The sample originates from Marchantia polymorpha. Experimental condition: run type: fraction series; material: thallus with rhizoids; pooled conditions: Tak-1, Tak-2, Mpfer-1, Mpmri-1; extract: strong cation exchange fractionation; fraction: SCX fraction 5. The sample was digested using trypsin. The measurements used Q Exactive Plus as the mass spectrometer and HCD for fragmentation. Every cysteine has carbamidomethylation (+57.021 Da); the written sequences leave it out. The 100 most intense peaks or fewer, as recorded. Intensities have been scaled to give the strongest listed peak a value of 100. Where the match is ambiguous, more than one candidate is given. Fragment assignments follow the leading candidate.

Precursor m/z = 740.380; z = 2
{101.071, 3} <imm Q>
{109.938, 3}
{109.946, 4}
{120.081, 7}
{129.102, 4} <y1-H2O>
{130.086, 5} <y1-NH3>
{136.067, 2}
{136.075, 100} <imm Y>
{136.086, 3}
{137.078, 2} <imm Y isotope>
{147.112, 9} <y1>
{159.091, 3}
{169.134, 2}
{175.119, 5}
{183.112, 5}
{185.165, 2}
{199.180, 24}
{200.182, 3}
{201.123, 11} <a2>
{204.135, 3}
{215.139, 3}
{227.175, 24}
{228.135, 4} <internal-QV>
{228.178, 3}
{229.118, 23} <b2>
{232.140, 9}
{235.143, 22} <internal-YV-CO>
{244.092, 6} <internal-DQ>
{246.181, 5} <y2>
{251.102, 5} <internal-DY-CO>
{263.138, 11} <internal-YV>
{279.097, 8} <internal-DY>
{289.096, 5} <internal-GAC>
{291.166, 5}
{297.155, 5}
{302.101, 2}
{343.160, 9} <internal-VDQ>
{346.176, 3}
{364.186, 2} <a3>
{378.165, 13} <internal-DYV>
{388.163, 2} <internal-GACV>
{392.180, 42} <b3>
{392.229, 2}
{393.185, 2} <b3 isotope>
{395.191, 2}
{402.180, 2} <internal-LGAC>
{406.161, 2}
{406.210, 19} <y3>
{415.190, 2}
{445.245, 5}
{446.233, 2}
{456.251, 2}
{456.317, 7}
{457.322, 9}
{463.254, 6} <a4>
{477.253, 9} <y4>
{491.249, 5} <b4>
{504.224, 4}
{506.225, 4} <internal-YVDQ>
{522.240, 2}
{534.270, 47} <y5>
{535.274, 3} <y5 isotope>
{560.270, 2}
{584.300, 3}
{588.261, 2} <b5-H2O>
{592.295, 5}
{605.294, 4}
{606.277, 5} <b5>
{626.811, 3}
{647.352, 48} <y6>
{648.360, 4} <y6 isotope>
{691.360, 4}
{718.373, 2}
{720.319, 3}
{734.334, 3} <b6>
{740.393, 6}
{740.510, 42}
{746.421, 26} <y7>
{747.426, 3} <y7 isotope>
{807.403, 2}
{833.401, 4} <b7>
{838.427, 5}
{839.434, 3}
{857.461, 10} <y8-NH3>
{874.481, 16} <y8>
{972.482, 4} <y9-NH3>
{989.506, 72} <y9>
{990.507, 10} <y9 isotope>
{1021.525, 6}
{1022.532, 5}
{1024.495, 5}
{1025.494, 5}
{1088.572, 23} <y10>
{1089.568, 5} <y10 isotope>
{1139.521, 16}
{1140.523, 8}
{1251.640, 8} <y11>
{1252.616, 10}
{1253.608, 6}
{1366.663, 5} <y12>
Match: LDYVDQVLGACVK
ID confidence: very high
Other possibilities: n/a
Modifications: only the fixed ones; Formula: C65H106N16O21S; Explained intensity: 68%; Bonds covered: 12 of 12; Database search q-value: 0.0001; Observed mass: 1478.745 Da